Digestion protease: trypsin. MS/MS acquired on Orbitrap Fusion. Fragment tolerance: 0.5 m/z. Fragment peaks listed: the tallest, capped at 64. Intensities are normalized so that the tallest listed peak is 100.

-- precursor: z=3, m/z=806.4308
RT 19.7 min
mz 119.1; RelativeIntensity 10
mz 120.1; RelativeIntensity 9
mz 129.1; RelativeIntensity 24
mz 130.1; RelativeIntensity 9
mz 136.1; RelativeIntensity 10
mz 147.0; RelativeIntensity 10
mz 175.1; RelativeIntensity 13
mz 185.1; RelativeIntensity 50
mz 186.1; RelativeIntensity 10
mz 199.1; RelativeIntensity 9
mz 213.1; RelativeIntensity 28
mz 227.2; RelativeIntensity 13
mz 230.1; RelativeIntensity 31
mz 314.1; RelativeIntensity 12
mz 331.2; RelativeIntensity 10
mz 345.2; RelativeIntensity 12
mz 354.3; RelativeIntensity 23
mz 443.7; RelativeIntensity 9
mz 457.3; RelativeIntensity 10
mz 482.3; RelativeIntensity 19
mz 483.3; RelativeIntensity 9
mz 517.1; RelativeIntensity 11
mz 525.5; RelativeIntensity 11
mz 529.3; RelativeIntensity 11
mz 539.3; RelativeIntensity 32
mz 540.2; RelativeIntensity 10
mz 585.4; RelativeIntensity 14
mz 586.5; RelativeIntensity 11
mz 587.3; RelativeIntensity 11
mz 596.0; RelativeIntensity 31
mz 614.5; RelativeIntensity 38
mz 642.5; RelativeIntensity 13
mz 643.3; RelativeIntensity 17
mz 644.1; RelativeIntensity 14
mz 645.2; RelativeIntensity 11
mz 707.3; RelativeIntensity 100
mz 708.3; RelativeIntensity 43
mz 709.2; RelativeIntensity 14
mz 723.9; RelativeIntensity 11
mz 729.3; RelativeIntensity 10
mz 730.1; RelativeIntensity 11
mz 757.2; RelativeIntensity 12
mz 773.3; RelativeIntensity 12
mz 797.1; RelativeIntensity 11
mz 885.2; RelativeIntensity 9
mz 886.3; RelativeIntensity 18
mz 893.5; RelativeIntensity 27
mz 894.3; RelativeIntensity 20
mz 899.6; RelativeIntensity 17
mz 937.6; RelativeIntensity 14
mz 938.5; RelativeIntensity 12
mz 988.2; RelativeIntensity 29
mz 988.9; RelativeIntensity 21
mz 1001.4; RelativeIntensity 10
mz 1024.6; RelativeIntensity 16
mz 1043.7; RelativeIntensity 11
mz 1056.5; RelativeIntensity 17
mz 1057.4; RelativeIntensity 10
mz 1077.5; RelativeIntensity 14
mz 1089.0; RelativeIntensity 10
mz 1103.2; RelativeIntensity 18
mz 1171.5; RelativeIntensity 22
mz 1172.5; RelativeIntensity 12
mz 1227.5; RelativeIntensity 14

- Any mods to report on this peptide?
  Modifications to report: none.

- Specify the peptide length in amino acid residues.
  The peptide is 20 residues long.

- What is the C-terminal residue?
  Lysine (K)

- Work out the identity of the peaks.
  147.0 y(1)+ +K
457.3 y(4)+ +NPV
585.4 y(5)+ +K
886.3 y(7)+ +WD
443.7 y(7)++
1001.4 y(8)+ +D
1227.5 y(10)+ +PE
614.5 y(10)++
899.6 y(15)++
1024.6 y(17)++ +HL
1089.0 y(18)++ +Q
1077.5 b(9)+
539.3 b(9)++
596.0 b(10)++ +L
129.1 y(1)-H2O+

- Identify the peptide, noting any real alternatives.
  {"LKQHLLSQELPEDWDKNPVK": 0.99}

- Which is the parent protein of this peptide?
  Protein disulfide-isomerase (Pdi, P54399, Drosophila melanogaster), residues 351 to 370.